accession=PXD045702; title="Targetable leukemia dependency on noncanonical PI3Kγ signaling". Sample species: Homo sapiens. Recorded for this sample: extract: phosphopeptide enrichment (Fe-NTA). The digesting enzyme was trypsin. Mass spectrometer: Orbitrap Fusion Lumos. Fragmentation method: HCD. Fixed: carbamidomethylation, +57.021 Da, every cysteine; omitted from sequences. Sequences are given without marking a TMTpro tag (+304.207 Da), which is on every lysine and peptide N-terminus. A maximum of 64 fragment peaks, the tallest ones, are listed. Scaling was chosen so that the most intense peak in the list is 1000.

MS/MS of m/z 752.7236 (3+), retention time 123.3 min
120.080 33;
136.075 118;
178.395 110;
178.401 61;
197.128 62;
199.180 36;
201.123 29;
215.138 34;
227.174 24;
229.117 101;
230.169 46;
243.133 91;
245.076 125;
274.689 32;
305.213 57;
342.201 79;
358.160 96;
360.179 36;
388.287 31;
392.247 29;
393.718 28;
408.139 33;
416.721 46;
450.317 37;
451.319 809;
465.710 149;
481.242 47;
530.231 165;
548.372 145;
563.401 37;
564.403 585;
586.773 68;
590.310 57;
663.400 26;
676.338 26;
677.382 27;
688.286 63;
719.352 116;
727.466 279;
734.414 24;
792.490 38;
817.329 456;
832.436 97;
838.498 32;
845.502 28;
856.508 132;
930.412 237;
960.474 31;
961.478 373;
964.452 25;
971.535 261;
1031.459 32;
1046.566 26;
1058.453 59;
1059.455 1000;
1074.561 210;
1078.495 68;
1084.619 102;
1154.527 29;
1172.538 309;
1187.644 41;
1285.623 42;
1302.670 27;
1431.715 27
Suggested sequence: ST(ph)DELEIIDEYIK
Confidence: 0.80
Also possible: S(ph)TDELEIIDEYIK, 0.15
The doubt is over which residue is modified.
Source protein: Transcription factor RelB (RELB, Q01201)
Residues: 50-62
Observed mass: 2255.149 Da
Marked peaks, assuming the first: Y immonium at 136.075, int II-28 at 199.180, int ID-28 at 201.123, int EL-28 at 215.138, int II at 227.174, int ID at 229.117, int EL at 243.133, int DE at 245.076, whole tag at 305.213, int IID at 342.201, int DEL at 358.160, b1 at 392.247, int DEY at 408.139, y1 at 451.319, y2 at 564.403, b3-98 at 590.310, b3 at 688.286, b4-98 at 719.352, y3 at 727.466, b4 at 817.329, b5-98 at 832.436, y4-18 at 838.498, y4 at 856.508, b5 at 930.412, b6-98 at 961.478, y5 at 971.535, a6 at 1031.459, b6 at 1059.455, b7-98 at 1074.561, y6 at 1084.619, b7-18 at 1154.527, b7 at 1172.538, b8-98 at 1187.644, b8 at 1285.623, b9-98 at 1302.670, b10-98 at 1431.715